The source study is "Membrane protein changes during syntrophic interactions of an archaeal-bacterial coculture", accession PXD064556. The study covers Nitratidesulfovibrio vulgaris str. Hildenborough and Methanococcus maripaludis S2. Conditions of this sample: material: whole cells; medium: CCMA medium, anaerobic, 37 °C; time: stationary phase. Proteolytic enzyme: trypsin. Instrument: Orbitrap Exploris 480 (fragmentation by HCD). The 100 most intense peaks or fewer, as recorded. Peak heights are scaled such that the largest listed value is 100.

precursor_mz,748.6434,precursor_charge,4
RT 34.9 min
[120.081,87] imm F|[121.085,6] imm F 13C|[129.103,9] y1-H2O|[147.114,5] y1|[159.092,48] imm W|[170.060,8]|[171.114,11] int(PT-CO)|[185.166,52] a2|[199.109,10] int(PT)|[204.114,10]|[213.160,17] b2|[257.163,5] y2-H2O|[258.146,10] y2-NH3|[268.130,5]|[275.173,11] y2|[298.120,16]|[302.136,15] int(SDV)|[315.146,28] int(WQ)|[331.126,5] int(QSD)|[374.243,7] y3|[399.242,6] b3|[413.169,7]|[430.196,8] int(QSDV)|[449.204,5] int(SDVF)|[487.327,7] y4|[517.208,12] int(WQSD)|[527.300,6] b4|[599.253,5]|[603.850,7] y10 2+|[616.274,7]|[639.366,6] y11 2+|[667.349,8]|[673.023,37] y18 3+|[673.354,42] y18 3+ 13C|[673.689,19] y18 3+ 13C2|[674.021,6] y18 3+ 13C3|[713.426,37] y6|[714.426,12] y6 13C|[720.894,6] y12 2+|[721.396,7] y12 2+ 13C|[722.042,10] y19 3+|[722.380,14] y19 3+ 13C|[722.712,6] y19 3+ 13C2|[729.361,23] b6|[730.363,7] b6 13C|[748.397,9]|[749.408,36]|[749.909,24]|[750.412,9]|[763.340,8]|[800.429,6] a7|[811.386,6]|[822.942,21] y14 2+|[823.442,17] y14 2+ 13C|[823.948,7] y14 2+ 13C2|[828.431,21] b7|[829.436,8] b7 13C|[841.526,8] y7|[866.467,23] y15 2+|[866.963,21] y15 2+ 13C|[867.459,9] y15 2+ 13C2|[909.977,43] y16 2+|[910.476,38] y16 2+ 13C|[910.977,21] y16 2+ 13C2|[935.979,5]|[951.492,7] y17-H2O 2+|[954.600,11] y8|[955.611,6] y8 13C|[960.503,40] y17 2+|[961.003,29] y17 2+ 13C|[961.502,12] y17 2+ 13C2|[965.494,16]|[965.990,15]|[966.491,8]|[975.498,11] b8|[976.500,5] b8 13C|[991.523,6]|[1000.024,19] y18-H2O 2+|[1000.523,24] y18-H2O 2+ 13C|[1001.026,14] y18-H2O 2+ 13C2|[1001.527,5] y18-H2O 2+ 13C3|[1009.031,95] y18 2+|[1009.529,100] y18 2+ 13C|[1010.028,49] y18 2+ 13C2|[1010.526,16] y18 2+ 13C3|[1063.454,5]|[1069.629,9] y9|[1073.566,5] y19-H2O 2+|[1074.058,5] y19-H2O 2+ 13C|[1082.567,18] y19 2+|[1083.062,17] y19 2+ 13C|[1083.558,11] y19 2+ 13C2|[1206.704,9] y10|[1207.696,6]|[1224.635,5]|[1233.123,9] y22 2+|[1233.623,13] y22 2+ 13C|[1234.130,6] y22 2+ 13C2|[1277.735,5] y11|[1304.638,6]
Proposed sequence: VIWQSDVFPTSSFGYAHDLKPELVQK
How sure: firm
Mods: none
Formula: C140H207N33O40
Monoisotopic mass: 2990.5178 Da
Error: +8.9 ppm
Backbone bonds with an ion: 21 of 25
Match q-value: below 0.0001
Observed mass: 2990.544 Da